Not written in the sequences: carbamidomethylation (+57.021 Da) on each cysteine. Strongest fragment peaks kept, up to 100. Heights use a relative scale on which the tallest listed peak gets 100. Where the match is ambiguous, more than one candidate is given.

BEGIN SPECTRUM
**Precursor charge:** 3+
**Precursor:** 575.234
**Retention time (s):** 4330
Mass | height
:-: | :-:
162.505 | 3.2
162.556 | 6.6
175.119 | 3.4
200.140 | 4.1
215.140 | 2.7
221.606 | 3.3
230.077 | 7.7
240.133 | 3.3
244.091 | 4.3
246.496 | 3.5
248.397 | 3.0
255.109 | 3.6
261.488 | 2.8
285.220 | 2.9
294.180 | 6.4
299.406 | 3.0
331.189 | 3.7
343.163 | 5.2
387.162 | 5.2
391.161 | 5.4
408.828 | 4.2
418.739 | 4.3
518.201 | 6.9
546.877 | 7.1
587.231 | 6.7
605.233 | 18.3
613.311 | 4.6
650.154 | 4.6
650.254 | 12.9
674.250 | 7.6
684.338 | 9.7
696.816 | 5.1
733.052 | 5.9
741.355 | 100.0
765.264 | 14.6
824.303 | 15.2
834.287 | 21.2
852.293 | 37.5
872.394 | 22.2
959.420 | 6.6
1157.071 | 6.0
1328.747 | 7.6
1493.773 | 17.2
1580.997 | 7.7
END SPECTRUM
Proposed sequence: DRDMSCSMGFNEFK [99%]
Mods: only the fixed ones; Formula: C70H106N20O25S3; Matched intensity: 63%; Backbone bonds with an ion: 8 of 13; Order not fixed by the main ion series: D1-D3, F10-E12, F13-K14
Peaks accounted for: y2 = 294.180, y5 = 684.338, y6 = 741.355, y7 = 872.394, y8 = 959.420, b3 = 387.162, b4 = 518.201, b5 = 605.233, b6 = 765.264, b7 = 852.293, b2-NH3 = 255.109, b7-H2O = 834.287, a7 = 824.303, internal-NE = 244.091, internal-FNE = 391.161

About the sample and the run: Material from Carassius carassius was analysed. Protease: trypsin. Tandem mass spectra were obtained on Q Exactive.